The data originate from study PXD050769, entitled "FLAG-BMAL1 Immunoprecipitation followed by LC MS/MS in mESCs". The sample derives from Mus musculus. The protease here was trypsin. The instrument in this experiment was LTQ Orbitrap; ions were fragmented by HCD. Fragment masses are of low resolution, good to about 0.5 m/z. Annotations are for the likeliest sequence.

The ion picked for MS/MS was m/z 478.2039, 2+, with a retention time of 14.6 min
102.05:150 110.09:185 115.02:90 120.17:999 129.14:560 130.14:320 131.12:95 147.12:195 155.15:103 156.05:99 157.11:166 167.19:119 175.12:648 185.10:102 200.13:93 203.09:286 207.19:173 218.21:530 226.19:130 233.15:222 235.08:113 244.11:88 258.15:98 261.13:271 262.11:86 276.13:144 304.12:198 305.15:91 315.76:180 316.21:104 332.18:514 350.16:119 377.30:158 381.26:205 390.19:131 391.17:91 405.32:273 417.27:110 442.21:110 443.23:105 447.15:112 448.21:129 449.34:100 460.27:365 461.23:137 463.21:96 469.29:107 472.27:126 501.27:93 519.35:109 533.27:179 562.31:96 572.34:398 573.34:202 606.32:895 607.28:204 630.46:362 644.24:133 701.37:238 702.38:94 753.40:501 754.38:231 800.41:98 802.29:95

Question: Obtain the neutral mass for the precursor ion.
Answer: Mass (neutral) 954.393 Da, computed as (m/z − 1.00728) × 2.

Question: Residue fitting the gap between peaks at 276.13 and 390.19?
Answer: The difference is 114.06, which corresponds to asparagine (N), residue mass 114.04.

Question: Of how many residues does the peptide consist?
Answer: Peptide length = 8 residues.

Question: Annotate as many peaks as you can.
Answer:
- y1 +K, 147.12
- y2 +E, 276.13
- y3 +N, 390.19
- y4 +E, 519.35
- y5 +S, 606.32
- y6 +F, 753.40
- y6++, 377.30
- b2 +DS, 203.09
- b3 +F, 350.16
- y1-H2O, 129.14
- y2-H2O, 258.15
- b2-H2O, 185.10
- b3-H2O, 332.18
- a2, 175.12
- parent-H2O++, 469.29
- imm. F, 120.17
- y5 M+1, 607.28
- y6 M+1, 754.38

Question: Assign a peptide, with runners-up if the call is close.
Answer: DSFSENEK
Est. probability: 0.99

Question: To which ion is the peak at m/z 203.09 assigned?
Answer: m/z 203.09 represents b2, namely the first 2 residues (DS), charge 1+.

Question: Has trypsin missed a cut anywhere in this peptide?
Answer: Zero.

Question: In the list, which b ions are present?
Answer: b2 and b3.